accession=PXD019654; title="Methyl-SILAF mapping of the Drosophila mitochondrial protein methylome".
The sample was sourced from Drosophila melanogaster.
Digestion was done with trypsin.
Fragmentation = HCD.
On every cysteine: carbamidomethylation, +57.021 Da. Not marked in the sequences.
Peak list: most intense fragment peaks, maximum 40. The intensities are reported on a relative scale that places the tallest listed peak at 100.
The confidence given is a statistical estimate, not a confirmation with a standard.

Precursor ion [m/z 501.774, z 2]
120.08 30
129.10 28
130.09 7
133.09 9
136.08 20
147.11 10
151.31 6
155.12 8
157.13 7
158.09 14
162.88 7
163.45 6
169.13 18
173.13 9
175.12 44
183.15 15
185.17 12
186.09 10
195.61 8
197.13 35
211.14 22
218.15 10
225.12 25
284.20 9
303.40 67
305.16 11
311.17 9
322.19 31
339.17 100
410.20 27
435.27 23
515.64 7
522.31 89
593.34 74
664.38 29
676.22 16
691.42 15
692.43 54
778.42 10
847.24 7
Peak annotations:
175.12 y1
322.19 y2
435.27 y3
522.31 y4
593.34 y5
664.38 y6
778.42 y7
225.12 b2
339.17 b3
410.20 b4
158.09 y1-NH3
305.16 y2-NH3
197.13 a2
311.17 a3
186.09 internal-NA
120.08 imm. F
Call: [Gln->pyro-Glu]-QLNAASIFR, 0.99
Modified residues: cyclisation to pyroglutamate on the N-terminus | Chemical formula: C45H71N13O13 | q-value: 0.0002 | Protein match: LD37516p (Dmel\CG11771, Q9VC06) | Taxon: Drosophila melanogaster